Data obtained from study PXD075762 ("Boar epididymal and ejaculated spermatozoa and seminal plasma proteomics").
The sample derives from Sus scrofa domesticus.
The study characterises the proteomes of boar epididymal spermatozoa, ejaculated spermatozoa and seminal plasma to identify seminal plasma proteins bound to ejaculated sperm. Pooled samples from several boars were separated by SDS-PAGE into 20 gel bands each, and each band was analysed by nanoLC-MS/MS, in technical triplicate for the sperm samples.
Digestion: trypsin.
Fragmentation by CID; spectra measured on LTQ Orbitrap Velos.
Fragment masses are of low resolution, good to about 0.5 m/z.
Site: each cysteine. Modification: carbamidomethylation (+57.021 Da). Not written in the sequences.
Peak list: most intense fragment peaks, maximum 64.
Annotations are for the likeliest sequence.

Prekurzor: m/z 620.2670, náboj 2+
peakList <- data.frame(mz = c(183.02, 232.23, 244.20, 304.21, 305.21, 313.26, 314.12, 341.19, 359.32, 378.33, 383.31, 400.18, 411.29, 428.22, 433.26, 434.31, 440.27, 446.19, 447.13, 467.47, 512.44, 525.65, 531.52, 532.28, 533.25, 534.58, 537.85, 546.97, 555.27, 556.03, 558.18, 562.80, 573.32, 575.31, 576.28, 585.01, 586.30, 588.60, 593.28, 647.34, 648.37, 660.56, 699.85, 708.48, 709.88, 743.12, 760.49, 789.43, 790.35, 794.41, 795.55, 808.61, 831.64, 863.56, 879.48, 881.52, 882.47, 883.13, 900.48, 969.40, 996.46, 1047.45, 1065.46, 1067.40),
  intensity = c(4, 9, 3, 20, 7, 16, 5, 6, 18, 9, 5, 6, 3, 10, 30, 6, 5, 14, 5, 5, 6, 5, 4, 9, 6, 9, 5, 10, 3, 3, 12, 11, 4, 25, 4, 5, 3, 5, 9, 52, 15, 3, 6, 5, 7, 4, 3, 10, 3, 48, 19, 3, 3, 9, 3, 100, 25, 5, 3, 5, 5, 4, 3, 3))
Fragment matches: 304.21 (y2), 433.26 (y3), 532.28 (y4), 647.34 (y5), 794.41 (y6), 881.52 (y7), 534.58 (y8++), 562.80 (y9++), 359.32 (b3), 446.19 (b4), 593.28 (b5), 1065.46 (b9), 341.19 (b3-H2O), 428.22 (b4-H2O), 575.31 (b5-H2O), 789.43 (b7-H2O), 1047.45 (b9-H2O), 434.31 (y3 isotope), 447.13 (b4 isotope), 648.37 (y5 isotope), 795.55 (y6 isotope), 882.47 (y7 isotope)
Peptide call: N(+0.98)GWSFDVEER
Est. probability: 0.99
Formula: C54H74N14O20; Mass error: -0.8 ppm; Explained intensity: 67%; Bonds covered: 9 of 9; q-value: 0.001; Observed mass: 1238.519 Da; Stretches of unproven order: none